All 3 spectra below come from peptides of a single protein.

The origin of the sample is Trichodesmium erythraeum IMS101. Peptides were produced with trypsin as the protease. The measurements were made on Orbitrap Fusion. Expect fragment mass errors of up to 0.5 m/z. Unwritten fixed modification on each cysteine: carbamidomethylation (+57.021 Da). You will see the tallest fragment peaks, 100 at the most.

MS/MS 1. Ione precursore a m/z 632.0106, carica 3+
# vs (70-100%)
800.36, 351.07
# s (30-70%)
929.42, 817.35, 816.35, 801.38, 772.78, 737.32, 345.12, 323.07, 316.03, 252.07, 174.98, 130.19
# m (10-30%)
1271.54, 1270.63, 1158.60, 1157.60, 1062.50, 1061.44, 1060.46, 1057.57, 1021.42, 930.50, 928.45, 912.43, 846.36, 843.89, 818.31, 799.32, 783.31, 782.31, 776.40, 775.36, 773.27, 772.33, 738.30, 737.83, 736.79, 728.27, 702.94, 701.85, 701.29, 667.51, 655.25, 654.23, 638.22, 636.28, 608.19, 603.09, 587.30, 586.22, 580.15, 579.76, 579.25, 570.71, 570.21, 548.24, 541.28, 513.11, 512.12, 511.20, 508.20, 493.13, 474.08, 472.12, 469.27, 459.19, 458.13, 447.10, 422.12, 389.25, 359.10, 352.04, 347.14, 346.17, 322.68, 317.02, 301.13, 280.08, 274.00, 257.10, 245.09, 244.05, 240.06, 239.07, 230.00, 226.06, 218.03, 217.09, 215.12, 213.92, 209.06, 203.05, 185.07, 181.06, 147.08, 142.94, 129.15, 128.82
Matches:
1. [Gln->pyro-Glu]-QPAAAAMLTQKPSNINKK 0.99
Ions assigned: [(147.08, "y1"), (389.25, "y3"), (800.36, "y7"), (928.45, "y8"), (1157.60, "y10"), (579.25, "y10++"), (1270.63, "y11"), (636.28, "y11++"), (701.29, "y12++"), (736.79, "y13++"), (772.78, "y14++"), (843.89, "y16++"), (209.06, "b2"), (280.08, "b3"), (351.07, "b4"), (422.12, "b5"), (493.13, "b6"), (737.32, "b8"), (548.24, "b11++"), (257.10, "y2-H2O"), (181.06, "a2"), (252.07, "a3"), (352.04, "b4 M+1"), (801.38, "y7 M+1"), (1158.60, "y10 M+1"), (1271.54, "y11 M+1")]

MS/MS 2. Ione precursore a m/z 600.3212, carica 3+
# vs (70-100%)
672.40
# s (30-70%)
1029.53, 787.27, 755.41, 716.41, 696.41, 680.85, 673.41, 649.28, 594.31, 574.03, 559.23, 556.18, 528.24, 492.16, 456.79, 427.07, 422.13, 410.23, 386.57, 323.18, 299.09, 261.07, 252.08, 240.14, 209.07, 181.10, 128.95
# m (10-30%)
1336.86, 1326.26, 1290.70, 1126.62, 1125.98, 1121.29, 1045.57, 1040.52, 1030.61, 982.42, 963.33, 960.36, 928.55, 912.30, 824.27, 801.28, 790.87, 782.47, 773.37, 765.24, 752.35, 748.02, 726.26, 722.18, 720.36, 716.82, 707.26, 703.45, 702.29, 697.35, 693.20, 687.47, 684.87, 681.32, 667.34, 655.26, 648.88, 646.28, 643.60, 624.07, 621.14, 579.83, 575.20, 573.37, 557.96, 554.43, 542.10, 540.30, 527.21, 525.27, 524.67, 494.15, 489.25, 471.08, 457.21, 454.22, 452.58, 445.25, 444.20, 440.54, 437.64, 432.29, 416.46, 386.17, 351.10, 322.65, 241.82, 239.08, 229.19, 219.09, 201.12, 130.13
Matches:
1. QPAAAAM[Oxidation]LTQKPSNINK 0.99
Ions assigned: [(261.07, "y2"), (672.40, "y6"), (928.55, "y8"), (1029.53, "y9"), (680.85, "y12++"), (716.41, "y13++"), (787.27, "y15++"), (782.47, "y7-H2O"), (351.10, "b4-NH3"), (752.35, "y14++ or b8-H2O"), (594.31, "p-H2O+++"), (673.41, "y6 M+1"), (1030.61, "y9 M+1")]

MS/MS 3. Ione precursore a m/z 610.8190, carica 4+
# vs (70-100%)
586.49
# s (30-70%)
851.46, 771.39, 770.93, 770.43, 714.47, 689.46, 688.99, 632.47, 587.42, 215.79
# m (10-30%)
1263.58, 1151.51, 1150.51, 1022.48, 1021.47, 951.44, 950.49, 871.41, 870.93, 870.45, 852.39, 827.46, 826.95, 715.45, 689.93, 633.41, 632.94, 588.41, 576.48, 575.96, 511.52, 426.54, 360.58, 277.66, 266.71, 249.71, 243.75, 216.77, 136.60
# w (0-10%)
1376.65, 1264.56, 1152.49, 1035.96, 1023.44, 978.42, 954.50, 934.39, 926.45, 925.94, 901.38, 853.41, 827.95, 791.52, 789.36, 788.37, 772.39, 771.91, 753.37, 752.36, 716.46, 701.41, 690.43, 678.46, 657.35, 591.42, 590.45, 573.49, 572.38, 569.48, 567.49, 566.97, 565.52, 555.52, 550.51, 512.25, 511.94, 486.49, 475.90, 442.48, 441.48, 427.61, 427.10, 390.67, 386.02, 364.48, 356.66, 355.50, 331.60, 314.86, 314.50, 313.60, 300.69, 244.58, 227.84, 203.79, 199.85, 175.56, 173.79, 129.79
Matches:
1. IEGADSQSLYLLEAVHKPEGQR 0.99
Ions assigned: [(586.49, "y5"), (714.47, "y6"), (851.46, "y7"), (426.54, "y7++"), (950.49, "y8"), (1021.47, "y9"), (511.52, "y9++"), (1150.51, "y10"), (575.96, "y10++"), (1263.58, "y11"), (632.47, "y11++"), (1376.65, "y12"), (688.99, "y12++"), (770.43, "y13++"), (826.95, "y14++"), (870.93, "y15++"), (243.75, "b5++"), (788.37, "b8"), (901.38, "b9"), (587.42, "y5 M+1"), (715.45, "y6 M+1"), (789.36, "b8 M+1"), (852.39, "y7 M+1"), (951.44, "y8 M+1"), (1022.48, "y9 M+1"), (1151.51, "y10 M+1"), (1264.56, "y11 M+1")]

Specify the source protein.
Uncharacterized protein (Tery_4593, Q10W05).

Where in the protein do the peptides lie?
QPAAAAMLTQKPSNINK (5-21), QPAAAAMLTQKPSNINKK (5-22), IEGADSQSLYLLEAVHKPEGQR (249-270).

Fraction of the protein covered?
The peptides cover 40 of the 364 residues, i.e. 11%.